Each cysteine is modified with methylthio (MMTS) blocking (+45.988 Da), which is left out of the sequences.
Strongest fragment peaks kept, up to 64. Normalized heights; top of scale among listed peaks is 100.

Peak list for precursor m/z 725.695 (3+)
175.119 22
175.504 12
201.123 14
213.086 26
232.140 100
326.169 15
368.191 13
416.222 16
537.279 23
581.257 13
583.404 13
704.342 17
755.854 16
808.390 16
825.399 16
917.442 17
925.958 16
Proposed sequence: LPDILNHGQHNQNLYADGR 90%
Intensity explained: 53% | Protein's organism: Saccharomyces cerevisiae | Stretches of unproven order: L1-D3, I4-Q12, N13-L14, Y15-D17
Explained peaks:
175.119,y1
213.086,int. PD
232.140,y2
326.169,b3
581.257,y5
808.390,y7

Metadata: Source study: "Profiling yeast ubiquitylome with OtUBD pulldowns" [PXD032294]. Sampled organism(s): Saccharomyces cerevisiae. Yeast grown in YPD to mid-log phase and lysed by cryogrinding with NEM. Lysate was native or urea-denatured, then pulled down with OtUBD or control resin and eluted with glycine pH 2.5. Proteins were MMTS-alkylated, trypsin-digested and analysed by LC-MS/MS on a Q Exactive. Experimental condition: material: whole cell lysate, affinity pulldown eluate; medium: YPD; time: mid-exponential phase. The digesting enzyme was trypsin. The measurements were made on Q Exactive.